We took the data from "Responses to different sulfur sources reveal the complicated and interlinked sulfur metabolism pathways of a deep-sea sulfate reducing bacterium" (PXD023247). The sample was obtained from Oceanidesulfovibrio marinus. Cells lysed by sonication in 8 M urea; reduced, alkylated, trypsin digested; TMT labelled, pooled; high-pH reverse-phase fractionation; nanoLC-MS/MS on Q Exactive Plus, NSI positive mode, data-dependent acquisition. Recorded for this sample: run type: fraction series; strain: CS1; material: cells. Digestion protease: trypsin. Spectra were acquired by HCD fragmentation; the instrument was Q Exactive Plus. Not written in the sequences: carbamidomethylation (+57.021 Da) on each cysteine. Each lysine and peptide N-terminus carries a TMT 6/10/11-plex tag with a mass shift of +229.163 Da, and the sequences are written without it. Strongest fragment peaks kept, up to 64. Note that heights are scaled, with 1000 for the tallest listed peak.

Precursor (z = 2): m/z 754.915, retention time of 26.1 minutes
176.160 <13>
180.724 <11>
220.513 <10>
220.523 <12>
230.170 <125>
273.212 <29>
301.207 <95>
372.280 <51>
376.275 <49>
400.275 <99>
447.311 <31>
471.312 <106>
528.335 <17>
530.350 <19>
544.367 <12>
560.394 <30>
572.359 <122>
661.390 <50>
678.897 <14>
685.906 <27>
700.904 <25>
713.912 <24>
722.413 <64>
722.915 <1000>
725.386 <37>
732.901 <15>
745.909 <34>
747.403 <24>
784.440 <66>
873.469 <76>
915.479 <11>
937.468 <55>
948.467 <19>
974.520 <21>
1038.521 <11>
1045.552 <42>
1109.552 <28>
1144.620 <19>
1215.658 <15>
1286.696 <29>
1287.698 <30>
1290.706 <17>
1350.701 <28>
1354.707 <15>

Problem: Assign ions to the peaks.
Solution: tag ion (230.170), a1 (273.212), b1 (301.207), a2 (372.280), y1 (376.275), b2 (400.275), y2 (447.311), b3 (471.312), y3-CH4SO (530.350), a4 (544.367), b4 (572.359), y4-CH4SO (661.390), parent-CH4SO++ (722.915), y4 (725.386), parent-H2O++ (745.909), b6 (784.440), y6-CH4SO (873.469), b7 (915.479), y6 (937.468), y7-CH4SO (974.520), y7 (1038.521), y8-CH4SO (1045.552), y8 (1109.552), y9-CH4SO (1144.620)

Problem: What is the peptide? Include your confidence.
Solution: {"AVATPDMM(ox)AK": "95%"}

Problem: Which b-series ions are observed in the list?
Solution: b1, b2, b3, b4, b6 and b7.